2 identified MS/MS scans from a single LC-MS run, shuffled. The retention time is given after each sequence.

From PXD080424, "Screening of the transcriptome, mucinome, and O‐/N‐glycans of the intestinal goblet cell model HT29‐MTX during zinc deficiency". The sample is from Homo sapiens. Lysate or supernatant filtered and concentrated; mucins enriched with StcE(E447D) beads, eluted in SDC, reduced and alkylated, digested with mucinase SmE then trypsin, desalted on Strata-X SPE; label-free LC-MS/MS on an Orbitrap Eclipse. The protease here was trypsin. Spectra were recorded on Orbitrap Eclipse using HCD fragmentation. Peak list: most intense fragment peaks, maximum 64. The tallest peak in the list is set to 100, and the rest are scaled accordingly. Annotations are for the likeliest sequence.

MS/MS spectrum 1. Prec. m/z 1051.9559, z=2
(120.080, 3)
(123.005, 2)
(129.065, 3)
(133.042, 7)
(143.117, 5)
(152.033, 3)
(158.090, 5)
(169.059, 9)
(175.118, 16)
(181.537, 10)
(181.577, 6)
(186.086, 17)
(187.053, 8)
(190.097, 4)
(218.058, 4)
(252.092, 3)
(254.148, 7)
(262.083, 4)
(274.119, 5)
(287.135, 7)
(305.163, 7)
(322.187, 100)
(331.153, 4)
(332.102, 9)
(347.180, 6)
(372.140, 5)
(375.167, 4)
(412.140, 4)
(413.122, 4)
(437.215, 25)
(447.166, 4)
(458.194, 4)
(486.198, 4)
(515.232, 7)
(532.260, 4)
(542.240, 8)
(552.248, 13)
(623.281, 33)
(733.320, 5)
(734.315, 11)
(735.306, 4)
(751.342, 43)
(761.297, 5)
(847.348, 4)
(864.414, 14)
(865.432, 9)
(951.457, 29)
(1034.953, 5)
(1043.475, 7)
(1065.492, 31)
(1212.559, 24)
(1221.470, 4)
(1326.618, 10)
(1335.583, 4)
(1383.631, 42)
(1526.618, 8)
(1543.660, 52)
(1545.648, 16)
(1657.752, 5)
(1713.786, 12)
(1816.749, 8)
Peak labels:
mz,ion
120.080,imm. F
133.042,imm. C(cam)
158.090,y1-NH3
175.118,y1
218.058,internal C(+57.02)G
305.163,y2-NH3
322.187,y2
332.102,internal C(+57.02)GN
372.140,b3-H2O
437.215,y3
447.166,b4
542.240,b5-H2O
552.248,y4
623.281,y5
733.320,y6-H2O
734.315,y6-NH3
751.342,y6
864.414,y7
951.457,y8
1065.492,y9
1212.559,y10
1221.470,b11-H2O
1326.618,y11
1383.631,y12
1526.618,y13-NH3
1543.660,y13
1713.786,y15
Assignment: QTC(+57.02)GLC(+57.02)GNFNSIQADDFR
Posterior probability: 0.99
Recorded at 61.5 min

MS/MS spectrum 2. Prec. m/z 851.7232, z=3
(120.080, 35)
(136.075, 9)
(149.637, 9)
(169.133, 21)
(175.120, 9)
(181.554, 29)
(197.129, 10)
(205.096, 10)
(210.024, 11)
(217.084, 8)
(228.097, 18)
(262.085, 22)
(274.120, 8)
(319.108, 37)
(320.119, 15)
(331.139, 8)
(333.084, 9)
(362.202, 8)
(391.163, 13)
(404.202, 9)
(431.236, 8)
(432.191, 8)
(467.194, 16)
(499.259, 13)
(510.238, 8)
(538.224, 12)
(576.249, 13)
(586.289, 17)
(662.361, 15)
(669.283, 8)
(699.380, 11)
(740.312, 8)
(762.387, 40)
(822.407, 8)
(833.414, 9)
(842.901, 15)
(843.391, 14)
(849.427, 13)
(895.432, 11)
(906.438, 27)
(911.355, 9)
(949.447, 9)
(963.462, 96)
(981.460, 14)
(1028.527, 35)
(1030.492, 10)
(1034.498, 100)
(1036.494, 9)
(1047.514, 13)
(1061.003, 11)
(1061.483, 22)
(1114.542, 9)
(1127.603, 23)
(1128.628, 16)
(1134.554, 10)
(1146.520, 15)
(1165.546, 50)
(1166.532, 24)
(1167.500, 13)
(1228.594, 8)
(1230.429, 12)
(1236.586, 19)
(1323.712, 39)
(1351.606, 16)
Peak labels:
mz,ion
120.080,imm. F
262.085,b2
319.108,b3
333.084,internal C(+57.02)GD
362.202,y3
432.191,b4
499.259,y4
586.289,y5
662.361,y12++
699.380,y6
895.432,y16++
911.355,b8
981.460,y18++
1028.527,y9
1061.483,y19++
1127.603,y10
1146.520,y21++
1230.429,b11
1323.712,y12
Assignment: TC(+57.02)GLC(+57.02)GDFN(+0.98)GM(+15.99)PVVSELLSHNTK
Posterior probability: 0.95
Recorded at 68.4 min